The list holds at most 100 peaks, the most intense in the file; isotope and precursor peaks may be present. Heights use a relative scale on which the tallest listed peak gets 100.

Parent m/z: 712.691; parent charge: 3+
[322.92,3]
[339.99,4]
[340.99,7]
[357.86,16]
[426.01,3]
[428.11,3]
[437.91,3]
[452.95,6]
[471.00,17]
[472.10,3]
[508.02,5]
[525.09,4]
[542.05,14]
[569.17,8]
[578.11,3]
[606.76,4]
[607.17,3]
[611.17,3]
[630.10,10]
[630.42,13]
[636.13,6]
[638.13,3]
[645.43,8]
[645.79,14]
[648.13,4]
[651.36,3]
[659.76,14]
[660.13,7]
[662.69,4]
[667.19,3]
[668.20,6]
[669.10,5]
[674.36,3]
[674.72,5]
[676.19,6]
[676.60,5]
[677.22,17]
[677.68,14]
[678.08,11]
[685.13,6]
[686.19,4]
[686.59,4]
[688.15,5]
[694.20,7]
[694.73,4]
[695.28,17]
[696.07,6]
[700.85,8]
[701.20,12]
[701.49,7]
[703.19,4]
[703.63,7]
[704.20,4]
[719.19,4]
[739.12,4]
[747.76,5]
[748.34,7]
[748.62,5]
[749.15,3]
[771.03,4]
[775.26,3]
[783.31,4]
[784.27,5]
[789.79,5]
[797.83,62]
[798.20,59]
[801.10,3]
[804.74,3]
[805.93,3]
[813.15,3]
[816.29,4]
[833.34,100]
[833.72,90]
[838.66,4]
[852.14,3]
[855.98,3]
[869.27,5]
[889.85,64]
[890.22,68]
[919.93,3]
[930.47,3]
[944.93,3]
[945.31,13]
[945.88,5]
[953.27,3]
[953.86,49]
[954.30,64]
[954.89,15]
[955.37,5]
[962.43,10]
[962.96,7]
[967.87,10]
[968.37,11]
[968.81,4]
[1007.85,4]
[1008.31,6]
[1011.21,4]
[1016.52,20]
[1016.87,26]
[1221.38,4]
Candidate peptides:
1. NDQLAYLYEELAALTGSHK - 99%
Calculated monoisotopic mass: 2135.0535 Da
Backbone bonds with an ion: 7 of 18
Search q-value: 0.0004
Stretches of unproven order: N1-D2, Y6-L7, Y8-L11, A12-T15, G16-K19
Matched peaks:
y4: 428.11
y8: 784.27
y12++: 659.76
y14++: 797.83
y15++: 833.34
y16++: 890.22
y17++: 954.30
b3: 357.86
b4: 471.00
b5: 542.05
y7-H2O: 695.28
y11-H2O++: 569.17
b11++ or a6: 677.22
y17-NH3++ or y17-H2O++: 945.31
b4 isotope: 472.10

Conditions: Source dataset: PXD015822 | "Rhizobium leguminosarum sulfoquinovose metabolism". Source species: Rhizobium cf. leguminosarum. Recorded for this sample: material: whole cell lysate; treatment: sulfoquinovose. The peptides come from proteins digested with trypsin. MS/MS on LTQ Orbitrap Elite, fragmentation by CID. Fragments were measured at unit resolution, so match them within 0.5 m/z.